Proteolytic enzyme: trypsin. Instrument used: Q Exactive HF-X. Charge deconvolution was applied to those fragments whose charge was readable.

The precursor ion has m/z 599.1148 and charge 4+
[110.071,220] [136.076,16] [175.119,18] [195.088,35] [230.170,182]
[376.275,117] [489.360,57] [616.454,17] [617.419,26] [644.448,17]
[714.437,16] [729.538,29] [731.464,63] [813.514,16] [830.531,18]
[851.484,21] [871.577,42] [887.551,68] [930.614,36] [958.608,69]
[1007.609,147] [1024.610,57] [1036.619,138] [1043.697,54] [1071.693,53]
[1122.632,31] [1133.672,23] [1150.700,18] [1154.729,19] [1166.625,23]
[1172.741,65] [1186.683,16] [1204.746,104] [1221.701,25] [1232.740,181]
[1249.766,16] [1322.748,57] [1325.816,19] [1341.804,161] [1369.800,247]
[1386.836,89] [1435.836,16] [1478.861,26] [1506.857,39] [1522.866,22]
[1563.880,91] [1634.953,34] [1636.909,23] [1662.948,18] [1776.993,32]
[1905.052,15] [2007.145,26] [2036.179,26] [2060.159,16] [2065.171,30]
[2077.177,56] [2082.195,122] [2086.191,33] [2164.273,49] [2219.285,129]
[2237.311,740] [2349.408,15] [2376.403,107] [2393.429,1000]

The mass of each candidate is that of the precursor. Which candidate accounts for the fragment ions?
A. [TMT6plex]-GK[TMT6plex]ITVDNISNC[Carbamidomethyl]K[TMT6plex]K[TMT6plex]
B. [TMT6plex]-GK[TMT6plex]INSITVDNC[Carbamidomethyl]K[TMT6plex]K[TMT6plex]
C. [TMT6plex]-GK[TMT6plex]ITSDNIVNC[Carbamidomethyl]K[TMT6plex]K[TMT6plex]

Choose B, [TMT6plex]-GK[TMT6plex]INSITVDNC[Carbamidomethyl]K[TMT6plex]K[TMT6plex].

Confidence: confident
Ion assignments:
2393.429	prec
1369.800	b9-NH3
230.170	intact tag
1007.609	y4
376.275	y1
1386.836	b9
958.608	b5
1172.741	b7
1322.748	y7
1043.697	a6
1071.693	b6
871.577	b4
930.614	a5
1122.632	y5
729.538	a3
1221.701	y6
1636.909	y10
1522.866	y9
1154.729	b7-H2O
644.448	b2
616.454	a2
1435.836	y8